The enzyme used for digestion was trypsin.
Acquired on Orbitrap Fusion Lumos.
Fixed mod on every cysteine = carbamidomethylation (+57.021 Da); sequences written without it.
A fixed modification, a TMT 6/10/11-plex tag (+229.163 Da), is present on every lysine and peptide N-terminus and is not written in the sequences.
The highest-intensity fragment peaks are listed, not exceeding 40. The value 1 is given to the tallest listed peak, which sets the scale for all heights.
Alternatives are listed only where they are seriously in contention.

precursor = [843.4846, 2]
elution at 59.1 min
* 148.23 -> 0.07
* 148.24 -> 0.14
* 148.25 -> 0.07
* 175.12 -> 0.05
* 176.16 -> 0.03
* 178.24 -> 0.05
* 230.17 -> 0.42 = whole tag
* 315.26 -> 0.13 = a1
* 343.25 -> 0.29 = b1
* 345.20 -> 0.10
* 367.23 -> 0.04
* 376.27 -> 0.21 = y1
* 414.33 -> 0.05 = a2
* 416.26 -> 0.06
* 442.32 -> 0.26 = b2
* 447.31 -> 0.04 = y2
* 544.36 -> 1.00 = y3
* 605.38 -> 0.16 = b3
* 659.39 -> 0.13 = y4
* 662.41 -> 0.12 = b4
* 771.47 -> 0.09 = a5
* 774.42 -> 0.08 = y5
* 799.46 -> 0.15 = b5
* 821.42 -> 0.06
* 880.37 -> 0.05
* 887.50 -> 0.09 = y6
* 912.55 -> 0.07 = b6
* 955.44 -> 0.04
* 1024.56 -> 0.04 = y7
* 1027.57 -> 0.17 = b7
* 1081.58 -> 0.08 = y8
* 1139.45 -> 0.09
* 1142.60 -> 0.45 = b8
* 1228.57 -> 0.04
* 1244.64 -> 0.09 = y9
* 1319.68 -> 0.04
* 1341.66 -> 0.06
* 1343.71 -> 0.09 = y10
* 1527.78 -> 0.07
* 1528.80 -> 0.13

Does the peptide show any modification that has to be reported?
Negative.

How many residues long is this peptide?
Length: 11 residues.

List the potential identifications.
IVYGHLDDPAK - near certain

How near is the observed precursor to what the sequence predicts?
A theoretical m/z of 843.4850 puts the error at -0.4 ppm.

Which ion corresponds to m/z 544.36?
m/z 544.36 = y3; the last 3 residues (PAK), charge 1+.

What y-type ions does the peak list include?
y1, y2, y3, y4, y5, y6, y7, y8, y9 and y10.

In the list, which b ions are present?
b1, b2, b3, b4, b5, b6, b7 and b8.